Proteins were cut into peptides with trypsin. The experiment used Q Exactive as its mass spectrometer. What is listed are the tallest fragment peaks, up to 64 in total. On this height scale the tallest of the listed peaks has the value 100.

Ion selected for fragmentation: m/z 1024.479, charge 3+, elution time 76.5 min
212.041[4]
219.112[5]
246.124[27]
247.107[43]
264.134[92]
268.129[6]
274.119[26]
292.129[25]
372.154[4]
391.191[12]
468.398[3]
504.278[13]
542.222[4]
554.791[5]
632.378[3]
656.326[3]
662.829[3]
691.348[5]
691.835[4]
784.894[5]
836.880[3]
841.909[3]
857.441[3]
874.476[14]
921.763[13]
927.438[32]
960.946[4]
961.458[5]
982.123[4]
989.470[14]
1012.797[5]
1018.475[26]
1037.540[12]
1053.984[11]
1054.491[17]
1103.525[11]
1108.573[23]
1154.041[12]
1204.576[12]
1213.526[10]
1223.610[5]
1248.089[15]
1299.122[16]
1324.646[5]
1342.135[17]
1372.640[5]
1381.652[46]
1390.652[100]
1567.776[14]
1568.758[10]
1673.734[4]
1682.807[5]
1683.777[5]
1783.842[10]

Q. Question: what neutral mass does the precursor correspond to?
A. The neutral mass is 3070.415 Da, from (m/z − 1.00728) × 3.

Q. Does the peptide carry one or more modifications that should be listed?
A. No, nothing to report.

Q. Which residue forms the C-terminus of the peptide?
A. It is arginine (R).

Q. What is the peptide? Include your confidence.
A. QYPSTSTTVEGHTDSVGTDAYNQKLSER
Estimated confidence: 99%

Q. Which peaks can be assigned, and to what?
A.
y(3) 391.19
y(4) 504.28
y(5) 632.38
y(7) 874.48
y(8) 1037.54
y(9) 1108.57
y(9)^2 554.79
y(10) 1223.61
y(11) 1324.65
y(11)^2 662.83
y(12) 1381.65
y(12)^2 691.35
y(14) 1567.78
y(15) 1682.81
y(15)^2 841.91
y(16) 1783.84
y(17)^2 960.95
y(18)^2 989.47
y(19)^2 1053.98
y(20)^2 1103.53
y(21)^2 1154.04
y(22)^2 1204.58
y(23)^2 1248.09
y(25)^2 1342.14
y(26)^2 1390.65
y(26)^3 927.44
b(2) 292.13
y(7)-NH3 857.44
b(2)-H2O 274.12
b(3)-NH3 372.15
b(16)-NH3 1673.73
b(16)-H2O^2 836.88
a(2) 264.13
precursor-H2O^3 1018.48
y(19)^2+i 1054.49